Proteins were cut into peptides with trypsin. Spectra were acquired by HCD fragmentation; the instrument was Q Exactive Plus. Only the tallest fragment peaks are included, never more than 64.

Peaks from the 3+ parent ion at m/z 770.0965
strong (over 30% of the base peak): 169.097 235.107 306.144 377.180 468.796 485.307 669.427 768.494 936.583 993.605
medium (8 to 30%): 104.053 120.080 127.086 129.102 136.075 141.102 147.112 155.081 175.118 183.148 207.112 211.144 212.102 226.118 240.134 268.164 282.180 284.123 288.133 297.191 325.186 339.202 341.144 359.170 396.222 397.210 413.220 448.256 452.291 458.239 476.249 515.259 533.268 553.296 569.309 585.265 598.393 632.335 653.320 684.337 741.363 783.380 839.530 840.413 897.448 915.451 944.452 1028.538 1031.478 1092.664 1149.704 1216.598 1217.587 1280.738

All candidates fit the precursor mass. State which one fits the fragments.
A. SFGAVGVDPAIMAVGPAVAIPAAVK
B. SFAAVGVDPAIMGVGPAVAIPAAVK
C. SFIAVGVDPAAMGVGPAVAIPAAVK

SFAAVGVDPAIMGVGPAVAIPAAVK (B). Series b and y, matched ions: 12 for A, 21 for B and 15 for C.

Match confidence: 99%
Labelled peaks: 104.053 -> imm M | 120.080 -> imm F | 127.086 -> internal GP-CO | 129.102 -> y1-H2O | 141.102 -> internal PA-CO | 147.112 -> y1 | 155.081 -> internal GP | 169.097 -> internal PA | 183.148 -> internal IP-CO | 207.112 -> a2 | 211.144 -> internal IP | 226.118 -> internal GPA | 235.107 -> b2 | 240.134 -> internal PAA | 268.164 -> internal PAV | 282.180 -> internal PAI | 284.123 -> internal DPA | 288.133 -> b3-H2O | 306.144 -> b3 | 325.186 -> internal VGPA | 339.202 -> internal PAVA | 359.170 -> b4-H2O | 377.180 -> b4 | 413.220 -> internal PAIM | 448.256 -> a5 | 458.239 -> b5-H2O | 468.796 -> y10²⁺ | 476.249 -> b5 | 485.307 -> y5 | 515.259 -> b6-H2O | 533.268 -> b6 | 569.309 -> internal PAIMGV | 598.393 -> y6 | 632.335 -> b7 | 669.427 -> y7 | 768.494 -> y8 | 839.530 -> y9 | 897.448 -> b10-H2O | 915.451 -> b10 | 936.583 -> y10 | 993.605 -> y11 | 1028.538 -> b11 | 1092.664 -> y12 | 1149.704 -> y13 | 1216.598 -> b13 | 1280.738 -> y14